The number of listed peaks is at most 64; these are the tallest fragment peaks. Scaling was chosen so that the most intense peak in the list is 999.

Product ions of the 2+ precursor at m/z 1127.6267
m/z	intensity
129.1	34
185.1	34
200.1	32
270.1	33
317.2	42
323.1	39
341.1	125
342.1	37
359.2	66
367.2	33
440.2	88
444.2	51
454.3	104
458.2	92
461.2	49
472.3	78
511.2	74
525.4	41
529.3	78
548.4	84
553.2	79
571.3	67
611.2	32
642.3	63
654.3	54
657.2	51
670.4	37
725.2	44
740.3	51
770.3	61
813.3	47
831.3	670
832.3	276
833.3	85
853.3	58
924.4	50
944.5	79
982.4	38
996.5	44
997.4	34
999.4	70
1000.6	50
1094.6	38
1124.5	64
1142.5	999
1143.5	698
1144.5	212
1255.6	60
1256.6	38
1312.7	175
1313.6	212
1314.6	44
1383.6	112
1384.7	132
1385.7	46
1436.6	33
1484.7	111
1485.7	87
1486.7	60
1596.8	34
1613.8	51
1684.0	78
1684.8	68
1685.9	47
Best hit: IASSIVAQTAGIPTLPWSGSGLK (0.99)
Molecular formula: C102H168N26O31
Monoisotopic mass: 2253.2369 Da
Precursor mass error: +0.9 ppm
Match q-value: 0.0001
Neutral mass: 2253.239 Da
Assigned peaks: y11 = 1142.5; y11 iso1 = 1143.5; y8 = 831.3; y8 iso1 = 832.3; y13 = 1312.7; b4-18 = 341.1; y14 = 1383.6; y15 = 1484.7; b5-18 = 454.3; y15 iso1 = 1485.7; y6 = 548.4; y9 = 944.5; b6-18 = 553.2; b5 = 472.3; y17 = 1684.0; b11 = 999.4; y17 iso1 = 1684.8; b6 = 571.3; b4 = 359.2; y11-18 = 1124.5; b7 = 642.3; b8 = 770.3; y12 = 1255.6; b9-18 = 853.3; b11 iso1 = 1000.6; b10-18 = 924.4; y5 = 461.2; y8-18 = 813.3; y3 = 317.2; b12-18 = 1094.6; y12 iso1 = 1256.6; b11-17 = 982.4; b2 = 185.1; y1-18 = 129.1

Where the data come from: Sampled organism(s): Xenopus laevis. Recorded for this sample: material: egg extract; extract: biotinylated H3.3 N-terminal tail peptide pull-down, streptavidin beads. The sample was digested using trypsin. Instrument and fragmentation method: Orbitrap Fusion, HCD. Expect fragment mass errors of up to 0.5 m/z.